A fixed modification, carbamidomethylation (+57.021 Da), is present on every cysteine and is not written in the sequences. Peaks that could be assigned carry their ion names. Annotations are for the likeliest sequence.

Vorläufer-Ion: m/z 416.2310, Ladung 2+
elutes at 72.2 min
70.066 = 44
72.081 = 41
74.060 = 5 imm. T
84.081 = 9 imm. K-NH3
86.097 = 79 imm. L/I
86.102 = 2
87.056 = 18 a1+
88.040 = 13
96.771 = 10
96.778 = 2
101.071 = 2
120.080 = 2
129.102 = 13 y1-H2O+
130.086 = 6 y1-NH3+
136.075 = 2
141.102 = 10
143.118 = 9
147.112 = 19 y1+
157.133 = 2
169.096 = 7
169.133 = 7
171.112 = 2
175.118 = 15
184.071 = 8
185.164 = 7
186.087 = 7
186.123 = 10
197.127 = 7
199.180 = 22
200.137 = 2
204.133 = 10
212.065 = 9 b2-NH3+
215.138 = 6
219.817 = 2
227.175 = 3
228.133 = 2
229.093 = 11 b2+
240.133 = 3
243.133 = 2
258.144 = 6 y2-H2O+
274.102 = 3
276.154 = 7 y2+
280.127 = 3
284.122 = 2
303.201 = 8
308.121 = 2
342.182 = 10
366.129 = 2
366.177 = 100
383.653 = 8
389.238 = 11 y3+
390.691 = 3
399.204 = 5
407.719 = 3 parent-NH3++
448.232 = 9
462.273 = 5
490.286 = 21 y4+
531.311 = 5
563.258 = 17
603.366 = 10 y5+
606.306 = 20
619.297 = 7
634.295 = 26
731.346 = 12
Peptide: NNITLEK
Probability: 0.99
Not ruled out: none close
Modified residues: none; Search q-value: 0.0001; Measured neutral mass: 830.447 Da; Order not fixed by the main ion series: none
Likely interfering peptide: VPADLCR [z=2] - y1+ 175.118; b2+ 197.127; y3+ 448.232; y4+ 563.258; y5+ 634.295; y6+ 731.346

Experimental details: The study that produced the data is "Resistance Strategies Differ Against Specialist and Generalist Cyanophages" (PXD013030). Sample details: organism: Synechococcus; treatment: cyanophage infection. Proteins were proteolysed with trypsin. These are HCD spectra acquired on Q Exactive.